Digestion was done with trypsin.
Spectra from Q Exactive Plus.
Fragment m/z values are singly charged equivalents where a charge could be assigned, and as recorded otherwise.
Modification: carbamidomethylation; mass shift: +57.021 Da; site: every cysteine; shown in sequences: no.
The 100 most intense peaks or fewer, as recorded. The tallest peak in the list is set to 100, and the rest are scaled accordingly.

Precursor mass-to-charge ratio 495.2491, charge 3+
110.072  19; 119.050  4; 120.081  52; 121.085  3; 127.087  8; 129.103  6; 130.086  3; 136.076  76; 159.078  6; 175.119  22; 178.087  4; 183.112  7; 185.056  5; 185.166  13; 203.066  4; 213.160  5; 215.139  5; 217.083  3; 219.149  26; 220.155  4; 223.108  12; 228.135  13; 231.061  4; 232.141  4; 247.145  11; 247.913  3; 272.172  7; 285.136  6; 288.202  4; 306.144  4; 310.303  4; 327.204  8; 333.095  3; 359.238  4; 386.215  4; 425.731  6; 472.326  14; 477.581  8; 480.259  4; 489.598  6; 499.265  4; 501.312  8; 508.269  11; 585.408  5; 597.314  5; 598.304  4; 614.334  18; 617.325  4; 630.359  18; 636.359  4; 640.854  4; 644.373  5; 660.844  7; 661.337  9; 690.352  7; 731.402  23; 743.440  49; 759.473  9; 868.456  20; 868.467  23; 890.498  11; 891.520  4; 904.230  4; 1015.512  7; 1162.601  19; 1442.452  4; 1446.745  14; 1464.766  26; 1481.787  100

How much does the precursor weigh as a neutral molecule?
1482.725 Da = 3 × (m/z − 1.00728).

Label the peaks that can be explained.
imm. Y (136.076), imm. F (120.081), y7 (868.467), y6 (731.402), y1 (175.119), y9 (1162.601), imm. H (110.072), a2 (223.108), y8^2 (508.269), y11^2 (660.844), y7-H2O^2 (425.731), y5 (644.373), y10^2 (617.325), int. SAF (306.144), y8-H2O^2 (499.265), imm. F M+1 (121.085)

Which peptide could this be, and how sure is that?
YSAFFHSDLLQR
Estimated confidence: 0.98
Other candidates: none in contention

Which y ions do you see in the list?
y1, y5, y6, y7, y8, y9, y10 and y11.